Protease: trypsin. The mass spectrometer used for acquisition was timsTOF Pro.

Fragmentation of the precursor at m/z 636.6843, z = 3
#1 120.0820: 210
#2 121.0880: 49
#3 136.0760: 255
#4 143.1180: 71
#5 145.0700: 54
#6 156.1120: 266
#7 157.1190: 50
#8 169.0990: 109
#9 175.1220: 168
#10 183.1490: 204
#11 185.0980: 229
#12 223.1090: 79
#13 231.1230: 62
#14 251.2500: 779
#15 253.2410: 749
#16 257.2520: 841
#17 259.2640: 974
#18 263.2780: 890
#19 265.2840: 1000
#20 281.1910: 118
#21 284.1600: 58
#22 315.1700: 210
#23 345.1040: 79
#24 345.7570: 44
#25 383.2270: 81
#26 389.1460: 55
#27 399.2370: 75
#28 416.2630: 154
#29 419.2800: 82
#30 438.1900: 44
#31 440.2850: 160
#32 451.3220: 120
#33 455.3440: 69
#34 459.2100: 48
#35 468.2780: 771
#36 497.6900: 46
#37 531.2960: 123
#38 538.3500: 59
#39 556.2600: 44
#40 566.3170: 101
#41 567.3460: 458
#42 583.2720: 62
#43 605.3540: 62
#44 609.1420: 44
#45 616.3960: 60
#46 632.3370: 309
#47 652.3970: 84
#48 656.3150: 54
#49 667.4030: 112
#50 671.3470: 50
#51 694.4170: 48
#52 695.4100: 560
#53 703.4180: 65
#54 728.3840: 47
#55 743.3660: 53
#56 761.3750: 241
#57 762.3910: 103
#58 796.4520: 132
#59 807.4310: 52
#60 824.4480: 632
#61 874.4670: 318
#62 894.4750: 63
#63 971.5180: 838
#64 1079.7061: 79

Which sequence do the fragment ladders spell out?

The precursor's neutral mass is 1907.031 Da, given m/z 636.6843 and charge 3+.

y ions, from the C-terminus, starting at water plus a proton (19.018):
y1 175.1220: +156.1042 = R
y? 416.2630: +241.1410 = a gap consistent with L/I + Q
y? 531.2960: +115.0330 = D
y? 632.3370: +101.0410 = T
y? 761.3750: +129.0380 = E
y? 874.4670: +113.0920 = L/I
y? 971.5180: +97.0510 = P
Step from the final y ion to the whole peptide (MH+): 936.52 = residues not identified by this step

From the N-terminus, the b series, with one proton (1.007) as its origin:
b1 468.2780: +467.2707 = Y with the terminal +304.21
b2 567.3460: +99.0680 = V
b3 695.4100: +128.0640 = Q
b4 824.4480: +129.0380 = E

Joining the ladders at b 824.4480 and y 971.5180: 113.08 = L/I

From these steps alone: [TMTpro]-YVQELPLETD[gap 241.1410]R. Any L could be I.

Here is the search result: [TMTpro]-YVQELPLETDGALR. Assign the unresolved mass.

241.1410 Da is GAL, whose residues add up to 241.143.
The peptide's calculated mass is 1907.032 Da.

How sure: secure, 99%
Fragment annotation:
y1	175.1220
y4	416.2630
y5	531.2960
y6	632.3370
y7	761.3750
y8	874.4670
y9	971.5180
y12^2+	671.3470
b1	468.2780
b2	567.3460
b3	695.4100
b4	824.4480
y4-NH3	399.2370
y7-H2O	743.3660
b4-NH3	807.4310
a1	440.2850
a3	667.4030
a4	796.4520
int(LETD)	459.2100
int(PLETD)	556.2600
imm(Y)	136.0760